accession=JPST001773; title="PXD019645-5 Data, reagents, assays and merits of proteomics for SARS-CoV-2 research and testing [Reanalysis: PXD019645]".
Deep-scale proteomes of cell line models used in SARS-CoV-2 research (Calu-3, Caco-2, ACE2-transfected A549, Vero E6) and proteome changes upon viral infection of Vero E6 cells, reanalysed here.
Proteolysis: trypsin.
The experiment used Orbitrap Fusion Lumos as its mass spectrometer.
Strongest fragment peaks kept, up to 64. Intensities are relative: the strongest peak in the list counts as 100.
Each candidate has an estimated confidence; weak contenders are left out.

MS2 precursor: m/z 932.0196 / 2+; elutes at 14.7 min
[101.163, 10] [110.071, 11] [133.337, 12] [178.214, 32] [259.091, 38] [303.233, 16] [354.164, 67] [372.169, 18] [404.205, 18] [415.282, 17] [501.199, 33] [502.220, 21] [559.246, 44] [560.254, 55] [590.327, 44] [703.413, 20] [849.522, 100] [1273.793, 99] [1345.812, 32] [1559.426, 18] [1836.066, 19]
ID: EELM(ox)APTLLPELHLLK - 0.60; else another sequence or form - 0.40
Precursor neutral mass: 1862.025 Da
Peaks accounted for:
imm(H) 110.071
b2 259.091
b3-H2O 354.164
b4-H2O 501.199
int. PELHL 590.327
int. PELHLL 703.413
y7 849.522
y11 1273.793